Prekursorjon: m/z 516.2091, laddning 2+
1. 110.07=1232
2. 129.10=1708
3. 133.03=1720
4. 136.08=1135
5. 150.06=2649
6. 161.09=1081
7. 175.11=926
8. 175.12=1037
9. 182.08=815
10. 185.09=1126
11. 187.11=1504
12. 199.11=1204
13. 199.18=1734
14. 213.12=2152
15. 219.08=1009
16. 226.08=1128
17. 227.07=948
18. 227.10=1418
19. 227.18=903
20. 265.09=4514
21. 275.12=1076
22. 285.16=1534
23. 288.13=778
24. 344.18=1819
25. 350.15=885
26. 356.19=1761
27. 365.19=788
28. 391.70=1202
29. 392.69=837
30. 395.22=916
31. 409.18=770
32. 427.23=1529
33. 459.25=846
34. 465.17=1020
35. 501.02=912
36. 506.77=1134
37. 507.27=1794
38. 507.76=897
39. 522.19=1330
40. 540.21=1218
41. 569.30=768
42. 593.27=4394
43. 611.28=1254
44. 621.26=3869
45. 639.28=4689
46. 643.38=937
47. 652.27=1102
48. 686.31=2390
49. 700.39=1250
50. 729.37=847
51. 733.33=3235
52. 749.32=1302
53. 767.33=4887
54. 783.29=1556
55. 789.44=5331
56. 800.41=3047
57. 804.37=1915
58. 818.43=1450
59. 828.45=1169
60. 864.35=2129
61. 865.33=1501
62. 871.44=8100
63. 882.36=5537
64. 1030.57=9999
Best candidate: ETHDGVQDM
How sure: firm, 98%
Mods: none | Molecular formula: C40H62N12O18S | Mass error: +1.0 ppm | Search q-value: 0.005
Fragment annotation: 150.06 [y1+]; 265.09 [y2+]; 540.21 [b5+]; 639.28 [b6+]; 767.33 [b7+]; 882.36 [b8+]; 350.15 [b3-H2O+]; 465.17 [b4-H2O+]; 522.19 [b5-H2O+]; 621.26 [b6-H2O+]; 749.32 [b7-H2O+]; 864.35 [b8-H2O+]; 865.33 [b8-NH3+]; 611.28 [a6+]; 285.16 [int GVQ]; 409.18 [int HDGV]; 110.07 [immonium H]

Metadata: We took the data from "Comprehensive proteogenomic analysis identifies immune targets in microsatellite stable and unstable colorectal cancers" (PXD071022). Sample from Homo sapiens. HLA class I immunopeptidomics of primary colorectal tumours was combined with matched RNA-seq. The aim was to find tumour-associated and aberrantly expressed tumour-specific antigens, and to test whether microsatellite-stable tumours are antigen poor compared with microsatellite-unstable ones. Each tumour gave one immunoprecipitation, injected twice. Conditions of this sample: material: primary tumor tissue (colon); clinical group: colorectal adenocarcinoma; extract: HLA class I peptides (W6/32 immunoprecipitation). Measurement was carried out with no protease digestion. Note that the instrument was Orbitrap Ascend.